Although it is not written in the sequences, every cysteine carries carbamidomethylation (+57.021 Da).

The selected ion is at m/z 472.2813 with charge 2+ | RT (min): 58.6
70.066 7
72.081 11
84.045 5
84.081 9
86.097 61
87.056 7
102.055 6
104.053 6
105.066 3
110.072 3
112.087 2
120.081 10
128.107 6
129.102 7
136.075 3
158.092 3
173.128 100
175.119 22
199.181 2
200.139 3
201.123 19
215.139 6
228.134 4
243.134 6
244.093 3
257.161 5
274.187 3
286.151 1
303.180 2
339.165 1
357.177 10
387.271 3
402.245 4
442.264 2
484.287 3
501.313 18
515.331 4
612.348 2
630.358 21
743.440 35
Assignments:
72.081  Imm-V
84.045  Imm-E-H2O
86.097  Imm-L/I
87.056  Imm-N
102.055  Imm-E
112.087  Imm-R-NH3
158.092  y1-NH3+
173.128  a2+
175.119  y1+
200.139  internal NI-CO
201.123  b2+
215.139  internal LE-CO
228.134  internal NI
243.134  internal LE
244.093  internal EN
257.161  y2-NH3+
274.187  y2+
339.165  internal LEN-H2O
357.177  internal LEN
387.271  y3+
484.287  y4-NH3+
501.313  y4+
612.348  y5-H2O+
630.358  y5+
743.440  y6+
Suggested sequence: SILENIVR, probability 0.99
Modified residues: none; Formula: C41H74N12O13; Precursor error: -1.9 ppm; Explained intensity: 84%; Source protein: DUF533 domain-containing protein (HYPDE_38133, N0B8D8); Residues: 25-32; Observed mass: 942.548 Da; Order taken from the database: S1-I2

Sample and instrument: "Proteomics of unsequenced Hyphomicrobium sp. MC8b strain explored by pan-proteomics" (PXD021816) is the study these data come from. The sample material stems from Hyphomicrobium sp. MC8b. Recorded for this sample: strain: MC8b; material: cells; medium: mineral minimal medium; time: exponential phase; genome: PRJEB40967. The sample was digested using trypsin. Data were collected on Q Exactive HF.